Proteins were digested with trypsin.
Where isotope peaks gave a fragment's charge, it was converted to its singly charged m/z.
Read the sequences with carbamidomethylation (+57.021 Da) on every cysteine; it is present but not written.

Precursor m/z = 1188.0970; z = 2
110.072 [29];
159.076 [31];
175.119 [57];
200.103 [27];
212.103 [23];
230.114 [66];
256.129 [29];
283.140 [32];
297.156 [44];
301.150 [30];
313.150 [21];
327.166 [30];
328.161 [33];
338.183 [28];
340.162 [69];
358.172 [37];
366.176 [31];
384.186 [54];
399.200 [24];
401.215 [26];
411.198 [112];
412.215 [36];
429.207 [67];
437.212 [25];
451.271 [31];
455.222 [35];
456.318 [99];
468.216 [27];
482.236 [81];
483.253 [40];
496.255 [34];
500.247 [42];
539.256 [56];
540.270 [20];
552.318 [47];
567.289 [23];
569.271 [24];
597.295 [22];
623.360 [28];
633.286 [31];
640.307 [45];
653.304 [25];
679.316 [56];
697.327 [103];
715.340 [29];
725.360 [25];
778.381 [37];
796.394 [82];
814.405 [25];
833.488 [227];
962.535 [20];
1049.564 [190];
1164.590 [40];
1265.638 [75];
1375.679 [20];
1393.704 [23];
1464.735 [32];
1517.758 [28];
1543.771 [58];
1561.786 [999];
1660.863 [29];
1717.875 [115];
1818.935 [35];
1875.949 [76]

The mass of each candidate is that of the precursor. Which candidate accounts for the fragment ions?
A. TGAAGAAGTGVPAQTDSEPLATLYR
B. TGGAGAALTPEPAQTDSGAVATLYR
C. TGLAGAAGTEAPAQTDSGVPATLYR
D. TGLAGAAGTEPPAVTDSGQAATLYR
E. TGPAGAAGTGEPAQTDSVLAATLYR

Candidate A. For the b and y ions, the match counts are 24 for A, 7 for B, 6 for C, 7 for D and 10 for E.

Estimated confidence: 0.99
Assignments:
| m/z | ion |
|---|---|
| 175.119 | y1 |
| 338.183 | y2 |
| 451.271 | y3 |
| 552.318 | y4 |
| 833.488 | y7 |
| 962.535 | y8 |
| 1049.564 | y9 |
| 1164.590 | y10 |
| 1265.638 | y11 |
| 1393.704 | y12 |
| 1464.735 | y13 |
| 1561.786 | y14 |
| 1660.863 | y15 |
| 1717.875 | y16 |
| 1818.935 | y17 |
| 1875.949 | y18 |
| 159.076 | b2 |
| 230.114 | b3 |
| 301.150 | b4 |
| 358.172 | b5 |
| 429.207 | b6 |
| 500.247 | b7 |
| 715.340 | b10 |
| 814.405 | b11 |
| 1375.679 | y12-H2O |
| 1543.771 | y14-H2O |
| 212.103 | b3-H2O |
| 283.140 | b4-H2O |
| 340.162 | b5-H2O |
| 411.198 | b6-H2O |
| 482.236 | b7-H2O |
| 539.256 | b8-H2O |
| 640.307 | b9-H2O |
| 697.327 | b10-H2O |
| 796.394 | b11-H2O |
| 401.215 | a6 |
| 200.103 | int AQ |
| 297.156 | int PAQ |